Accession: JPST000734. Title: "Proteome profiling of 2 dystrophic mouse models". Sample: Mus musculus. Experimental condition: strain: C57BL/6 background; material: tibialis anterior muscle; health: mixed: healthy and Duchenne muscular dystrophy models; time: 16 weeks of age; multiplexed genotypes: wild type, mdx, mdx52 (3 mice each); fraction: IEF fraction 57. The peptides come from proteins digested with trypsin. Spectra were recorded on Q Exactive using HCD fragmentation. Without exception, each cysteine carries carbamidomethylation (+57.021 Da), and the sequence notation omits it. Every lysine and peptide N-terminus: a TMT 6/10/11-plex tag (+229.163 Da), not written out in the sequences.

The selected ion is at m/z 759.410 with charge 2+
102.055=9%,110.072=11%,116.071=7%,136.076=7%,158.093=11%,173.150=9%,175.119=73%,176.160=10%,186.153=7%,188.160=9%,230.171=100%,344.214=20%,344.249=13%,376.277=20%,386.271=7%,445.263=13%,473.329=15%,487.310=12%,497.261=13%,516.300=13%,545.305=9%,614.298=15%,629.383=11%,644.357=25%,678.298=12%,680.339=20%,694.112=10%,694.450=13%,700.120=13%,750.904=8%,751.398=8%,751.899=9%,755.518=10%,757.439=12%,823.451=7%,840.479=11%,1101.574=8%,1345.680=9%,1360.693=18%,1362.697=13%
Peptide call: NTAQLSEQLER (secure, 99%)
Modifications: only the fixed ones; Molecular formula: C60[13C]4H109N18[15N]O23; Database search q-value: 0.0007; Source protein: Golgin-45 (Blzf1, Q8R2X8); Protein's organism: Mus musculus; Neutral mass: 1516.805 Da; Order not fixed by the main ion series: S6-E7, L9-E10
Peak annotations: 175.119 [y1] | 545.305 [y4] | 344.214 [b1] | 445.263 [b2] | 516.300 [b3] | 644.357 [b4] | 757.439 [b5] | 1101.574 [b8] | 158.093 [y1-NH3] | 750.904 [precursor-NH3++] | 102.055 [imm(E)] | 230.171 [tag ion] | 751.398 [precursor-NH3++ M+1] | 751.899 [precursor-NH3++ M+2]